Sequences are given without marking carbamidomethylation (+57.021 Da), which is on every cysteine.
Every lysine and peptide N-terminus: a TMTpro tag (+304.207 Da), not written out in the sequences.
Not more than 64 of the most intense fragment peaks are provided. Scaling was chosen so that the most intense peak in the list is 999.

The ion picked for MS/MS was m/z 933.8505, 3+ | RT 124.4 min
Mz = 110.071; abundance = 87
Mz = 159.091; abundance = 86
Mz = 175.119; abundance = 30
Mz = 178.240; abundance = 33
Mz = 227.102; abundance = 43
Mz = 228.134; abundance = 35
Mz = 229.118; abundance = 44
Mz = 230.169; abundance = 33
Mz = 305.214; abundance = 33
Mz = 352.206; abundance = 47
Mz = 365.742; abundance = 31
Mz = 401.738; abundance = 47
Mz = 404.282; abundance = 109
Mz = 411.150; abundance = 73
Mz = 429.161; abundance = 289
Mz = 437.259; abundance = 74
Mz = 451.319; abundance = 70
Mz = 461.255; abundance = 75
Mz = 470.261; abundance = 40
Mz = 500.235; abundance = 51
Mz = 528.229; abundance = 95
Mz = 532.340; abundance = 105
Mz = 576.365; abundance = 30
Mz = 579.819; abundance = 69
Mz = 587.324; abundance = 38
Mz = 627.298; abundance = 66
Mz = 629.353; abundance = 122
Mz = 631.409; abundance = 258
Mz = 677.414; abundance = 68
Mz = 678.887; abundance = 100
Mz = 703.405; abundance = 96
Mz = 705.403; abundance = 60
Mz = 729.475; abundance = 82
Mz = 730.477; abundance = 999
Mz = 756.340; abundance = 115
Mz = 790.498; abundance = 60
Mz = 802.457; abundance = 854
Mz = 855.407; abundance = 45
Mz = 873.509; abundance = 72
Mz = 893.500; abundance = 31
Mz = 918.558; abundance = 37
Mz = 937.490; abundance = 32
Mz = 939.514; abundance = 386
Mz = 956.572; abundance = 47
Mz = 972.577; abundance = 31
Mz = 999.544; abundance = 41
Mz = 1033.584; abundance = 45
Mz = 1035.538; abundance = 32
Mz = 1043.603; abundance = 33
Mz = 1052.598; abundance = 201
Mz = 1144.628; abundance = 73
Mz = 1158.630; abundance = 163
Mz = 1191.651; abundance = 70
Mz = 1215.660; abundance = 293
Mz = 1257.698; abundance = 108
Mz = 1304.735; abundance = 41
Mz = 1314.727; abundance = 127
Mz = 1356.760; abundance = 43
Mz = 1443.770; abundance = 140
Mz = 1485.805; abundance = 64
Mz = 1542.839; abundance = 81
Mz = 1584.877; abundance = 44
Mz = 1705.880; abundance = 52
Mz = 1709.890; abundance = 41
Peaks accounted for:
175.119: y1
705.403: y7
802.457: y8
939.514: y9
470.261: y9^2
1052.598: y10
1215.660: y11
1314.727: y12
1443.770: y13
1542.839: y14
1035.538: y19^2
404.282: b1
532.340: b2
631.409: b3
730.477: b4
956.572: b6
1043.603: b7
1158.630: b8
1257.698: b9
1356.760: b10
1485.805: b11
1584.877: b12
999.544: b15^2
227.102: PE internal
228.134: QV internal
229.118: VE internal
429.161: PESD internal
528.229: PESDV internal
627.298: PESDVV internal
110.071: imm. H
305.214: intact tag
Candidates:
1. VQVVPESDVVEVYLHPGAVVFGR (confidence 99%)
Modified residues: only the fixed ones
Theoretical neutral mass: 2798.5292 Da
Error: +0.2 ppm
Intensity explained: 72%
Cleavages seen: 16 of 22
Protein: Mitochondrial inner membrane m-AAA protease component paraplegin (SPG7, Q9UQ90)
Residues: 183-205
Observed mass: 2798.530 Da

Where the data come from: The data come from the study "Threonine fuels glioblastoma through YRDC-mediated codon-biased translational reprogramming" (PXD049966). This one is from Homo sapiens. The study asks how threonine and the tRNA t6A-modifying enzyme YRDC support elevated translation in glioblastoma stem cells. Proteomes of patient-derived glioblastoma stem cells grown in control or threonine-altered medium were compared using multiplexed TMTpro labelling. Sample details: strain: GSC456; material: glioblastoma stem cells; health: glioblastoma; fraction: 04. Proteolytic enzyme: trypsin. MS instrument: Orbitrap Fusion Lumos | fragmentation: HCD.